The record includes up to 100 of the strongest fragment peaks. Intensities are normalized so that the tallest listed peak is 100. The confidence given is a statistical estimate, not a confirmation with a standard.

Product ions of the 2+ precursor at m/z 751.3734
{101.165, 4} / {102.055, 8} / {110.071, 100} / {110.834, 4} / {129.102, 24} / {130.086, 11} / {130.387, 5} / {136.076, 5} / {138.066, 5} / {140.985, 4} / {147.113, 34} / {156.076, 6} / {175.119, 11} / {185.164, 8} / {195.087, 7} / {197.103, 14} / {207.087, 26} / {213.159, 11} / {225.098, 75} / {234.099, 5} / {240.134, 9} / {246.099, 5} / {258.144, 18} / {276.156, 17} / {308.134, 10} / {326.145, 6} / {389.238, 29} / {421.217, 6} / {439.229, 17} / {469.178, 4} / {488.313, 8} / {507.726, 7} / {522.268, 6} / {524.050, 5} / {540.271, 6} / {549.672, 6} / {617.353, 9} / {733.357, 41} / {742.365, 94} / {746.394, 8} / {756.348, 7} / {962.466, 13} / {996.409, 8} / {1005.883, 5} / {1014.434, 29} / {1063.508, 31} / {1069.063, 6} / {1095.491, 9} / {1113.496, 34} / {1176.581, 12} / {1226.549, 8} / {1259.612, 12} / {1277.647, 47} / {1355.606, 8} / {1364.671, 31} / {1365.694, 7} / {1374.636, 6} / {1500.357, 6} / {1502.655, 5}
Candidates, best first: {"HSTITSEEEVLEK": 0.99}
Modified residues: none
Matched intensity: 82%
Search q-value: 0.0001
Measured neutral mass: 1500.732 Da
Residues the ladder does not order: S6-E7
Ions assigned:
y(1) +K 147.113
y(2) +E 276.156
y(3) +L 389.238
y(4) +V 488.313
y(5) +E 617.353
y(6) +E 746.394
y(8) +SE 962.466
y(9) +T 1063.508
y(10) +I 1176.581
y(11) +T 1277.647
y(12) +S 1364.671
b(2) +HS 225.098
b(3) +T 326.145
b(4) +I 439.229
b(5) +T 540.271
b(7) +SE 756.348
b(9) +EE 1014.434
b(9)^2 507.726
b(10) +V 1113.496
b(12) +LE 1355.606
y(1)-18 129.102
y(1)-17 130.086
y(2)-18 258.144
y(11)-18 1259.612
b(2)-18 207.087
b(3)-18 308.134
b(4)-18 421.217
b(5)-18 522.268
b(9)-18 996.409
b(10)-18 1095.491
a(2) 197.103
precursor-18^2 742.365
internal VL-28 185.164
internal VL 213.159
immonium E 102.055
immonium H 110.071

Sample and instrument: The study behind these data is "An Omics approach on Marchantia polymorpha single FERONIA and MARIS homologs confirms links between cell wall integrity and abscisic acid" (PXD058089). The sample analysed here came from Marchantia polymorpha. The sample: run type: fraction series; material: thallus with rhizoids; pooled conditions: Tak-1, Tak-2, Mpfer-1, Mpmri-1; extract: strong cation exchange fractionation; fraction: SCX fraction 7. Digestion was done with trypsin. Instrument used: Q Exactive Plus. Fragmentation used: HCD.